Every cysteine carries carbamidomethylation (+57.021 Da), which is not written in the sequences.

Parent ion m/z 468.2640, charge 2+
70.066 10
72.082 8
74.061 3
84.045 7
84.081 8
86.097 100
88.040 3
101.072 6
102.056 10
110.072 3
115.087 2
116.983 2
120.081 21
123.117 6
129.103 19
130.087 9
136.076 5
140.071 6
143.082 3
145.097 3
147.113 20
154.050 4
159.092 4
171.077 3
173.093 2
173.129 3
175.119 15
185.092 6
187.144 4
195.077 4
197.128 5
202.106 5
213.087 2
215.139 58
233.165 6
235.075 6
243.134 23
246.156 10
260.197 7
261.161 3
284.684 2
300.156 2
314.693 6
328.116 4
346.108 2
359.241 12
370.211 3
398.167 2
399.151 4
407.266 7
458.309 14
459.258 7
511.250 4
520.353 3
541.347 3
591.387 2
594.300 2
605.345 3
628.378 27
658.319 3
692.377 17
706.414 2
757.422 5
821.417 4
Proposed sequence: QTDAIFLK
Est. probability: 99%
Modified residues: none
Formula: C43H70N10O13
Monoisotopic mass: 934.5124 Da
Share of listed intensity explained: 43%
Cleavages seen: 6 of 7
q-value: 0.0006
Protein: AAA+ ATPase domain-containing protein (Esi_0058_0015, D7G4Q9)
Observed mass: 934.513 Da
Order taken from the database: Q1-T2
Annotated peaks: 147.113 -> y1, 260.197 -> y2, 407.266 -> y3, 520.353 -> y4, 591.387 -> y5, 706.414 -> y6, 129.103 -> y1-H2O, 130.087 -> y1-NH3, 213.087 -> b2-NH3, 328.116 -> b3-NH3, 398.167 -> b4-H2O, 399.151 -> b4-NH3, 511.250 -> b5-H2O, 658.319 -> b6-H2O, 101.072 -> a1, 459.258 -> precursor-H2O++, 300.156 -> internal DAI, 74.061 -> immonium T, 84.045 -> immonium Q-NH3, 84.081 -> immonium K-NH3, 86.097 -> immonium L/I, 88.040 -> immonium D, 120.081 -> immonium F

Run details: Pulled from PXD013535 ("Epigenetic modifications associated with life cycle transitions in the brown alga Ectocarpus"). The sample was taken from Ectocarpus siliculosus. Recorded for this sample: strain: Ec32; material: histones from isolated nuclei; extract: acid-extracted histones, SDS-PAGE gel band, protease digest. Enzymatic digestion was performed using trypsin. Recorded with HCD fragmentation (instrument: Q Exactive HF-X).